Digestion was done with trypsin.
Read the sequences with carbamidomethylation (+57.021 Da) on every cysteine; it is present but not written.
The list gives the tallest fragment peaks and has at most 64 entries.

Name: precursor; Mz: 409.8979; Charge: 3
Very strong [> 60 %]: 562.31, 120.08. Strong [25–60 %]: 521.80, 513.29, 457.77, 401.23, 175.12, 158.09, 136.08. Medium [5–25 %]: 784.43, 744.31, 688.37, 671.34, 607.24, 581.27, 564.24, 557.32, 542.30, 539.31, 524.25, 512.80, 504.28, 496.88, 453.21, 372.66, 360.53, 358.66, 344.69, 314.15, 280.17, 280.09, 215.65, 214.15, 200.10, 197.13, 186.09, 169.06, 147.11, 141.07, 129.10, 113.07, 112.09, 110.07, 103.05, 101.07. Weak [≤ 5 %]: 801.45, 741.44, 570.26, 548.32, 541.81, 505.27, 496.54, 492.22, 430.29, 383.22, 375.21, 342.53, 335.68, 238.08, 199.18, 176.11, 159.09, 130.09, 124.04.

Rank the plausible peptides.
NAQLLEEVRR
How sure: confident

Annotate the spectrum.
imm. Q 101.07; imm. R-NH3 112.09; a2 158.09; a2 iso1 159.09; b2-NH3 169.06; y1 175.12; b2 186.09; internal AQ 200.10; y3(2+) 215.65; y4(2+) 280.17; b3 314.15; y5-H2O(2+) 335.68; y5(2+) 344.69; y6(2+) 401.23; y3 430.29; y7(2+) 457.77; y8-H2O(2+) 512.80; y8-NH3(2+) 513.29; y8(2+) 521.80; y4-NH3 542.30; y9-H2O(2+) 548.32; y9(2+) 557.32; y5-NH3 671.34; y5 688.37; y6-NH3 784.43; y6 801.45

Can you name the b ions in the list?
b2 and b3.

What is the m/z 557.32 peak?
Peak m/z 557.32 -> y9(2+): the last 9 residues (AQLLEEVRR), charge 2+.

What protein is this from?
ERC protein 2 (Erc2, Q6PH08, Mus musculus), residues 779 to 788 (other genes whose proteins hold it: 1).

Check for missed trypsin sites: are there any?
Uncut after R9; total 1.